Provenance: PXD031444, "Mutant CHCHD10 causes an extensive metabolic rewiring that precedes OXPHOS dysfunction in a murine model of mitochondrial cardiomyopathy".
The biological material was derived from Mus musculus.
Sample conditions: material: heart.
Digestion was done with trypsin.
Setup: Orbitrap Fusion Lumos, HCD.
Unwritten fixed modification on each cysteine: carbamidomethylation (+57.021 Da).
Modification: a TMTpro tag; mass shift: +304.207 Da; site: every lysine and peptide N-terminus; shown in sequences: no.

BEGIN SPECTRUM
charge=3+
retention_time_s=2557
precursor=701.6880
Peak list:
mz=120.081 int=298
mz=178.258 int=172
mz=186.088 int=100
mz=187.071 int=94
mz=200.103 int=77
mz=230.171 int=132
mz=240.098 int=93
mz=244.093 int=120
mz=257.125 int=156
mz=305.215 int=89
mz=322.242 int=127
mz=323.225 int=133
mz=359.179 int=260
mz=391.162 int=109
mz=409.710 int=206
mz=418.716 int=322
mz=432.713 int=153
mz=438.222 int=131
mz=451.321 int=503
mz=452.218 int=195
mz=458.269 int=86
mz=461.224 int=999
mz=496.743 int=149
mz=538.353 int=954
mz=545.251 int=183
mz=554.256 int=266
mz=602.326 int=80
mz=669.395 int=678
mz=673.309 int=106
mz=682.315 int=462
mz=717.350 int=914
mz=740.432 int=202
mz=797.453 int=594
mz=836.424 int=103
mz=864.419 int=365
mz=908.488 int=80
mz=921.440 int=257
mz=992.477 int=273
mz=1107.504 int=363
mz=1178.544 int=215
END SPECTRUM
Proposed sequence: H(ox)SGDFGADAQGAMSK
Confidence: 0.90
Alternatives: none
Explained intensity: 88%
Bonds covered: 13 of 14
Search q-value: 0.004
Species: Mus musculus
Observed mass: 2102.042 Da
Order not fixed by the main ion series: S2-G3
Peak assignments:
461.22	b6^2+
538.35	y2
717.35	b4
669.40	y3
797.45	y5
451.32	y1
682.32	b11^2+
864.42	b5
1107.50	b8
120.08	imm(F)
992.48	b7
554.26	b8^2+
359.18	b4^2+
921.44	b6
1178.54	b9
740.43	y4
452.22	b6-18^2+
545.25	b8-18^2+
257.13	int. AQG
432.71	b5^2+
496.74	b7^2+
244.09	int. GAD
391.16	int. DFGA
673.31	b11-18^2+
836.42	a5
186.09	int. QG
187.07	int. AD
305.22	intact tag
458.27	b1
908.49	y6-17
602.33	b3
200.10	int. AQ